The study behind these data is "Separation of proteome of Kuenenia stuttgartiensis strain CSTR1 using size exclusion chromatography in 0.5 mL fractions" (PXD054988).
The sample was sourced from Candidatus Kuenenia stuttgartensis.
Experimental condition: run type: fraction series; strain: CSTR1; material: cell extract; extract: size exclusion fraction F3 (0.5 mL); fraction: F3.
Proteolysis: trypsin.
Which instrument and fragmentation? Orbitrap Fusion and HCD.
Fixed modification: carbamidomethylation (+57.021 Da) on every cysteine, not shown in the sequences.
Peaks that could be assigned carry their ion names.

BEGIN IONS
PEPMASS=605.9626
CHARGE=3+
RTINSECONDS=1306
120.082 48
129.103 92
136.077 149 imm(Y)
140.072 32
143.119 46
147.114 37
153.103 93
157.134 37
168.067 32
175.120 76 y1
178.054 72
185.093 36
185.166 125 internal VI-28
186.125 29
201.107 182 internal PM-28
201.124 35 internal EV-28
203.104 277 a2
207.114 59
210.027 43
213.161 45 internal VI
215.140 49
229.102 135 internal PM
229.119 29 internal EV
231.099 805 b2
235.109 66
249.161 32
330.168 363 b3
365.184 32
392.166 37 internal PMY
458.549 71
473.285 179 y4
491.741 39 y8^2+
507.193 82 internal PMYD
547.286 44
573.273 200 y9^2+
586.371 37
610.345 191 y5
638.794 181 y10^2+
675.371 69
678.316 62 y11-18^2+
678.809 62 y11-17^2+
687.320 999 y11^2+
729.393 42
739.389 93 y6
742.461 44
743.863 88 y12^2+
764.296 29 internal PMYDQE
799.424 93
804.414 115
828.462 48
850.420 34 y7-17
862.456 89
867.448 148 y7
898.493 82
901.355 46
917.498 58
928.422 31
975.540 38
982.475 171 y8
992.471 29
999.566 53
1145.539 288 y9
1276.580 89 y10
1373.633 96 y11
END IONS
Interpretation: TEVIPMYDQEHGLQR
Match probability: 0.99
Lower-ranked matches: nothing close
Elemental formula: C78H122N22O26S | Calculated mass: 1814.8621 Da | Precursor mass error: +2.1 ppm | Matched intensity: 74% | Bond coverage: 11 of 14 | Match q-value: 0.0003 | Order not shown by the fragments: T1-E2, G12-Q14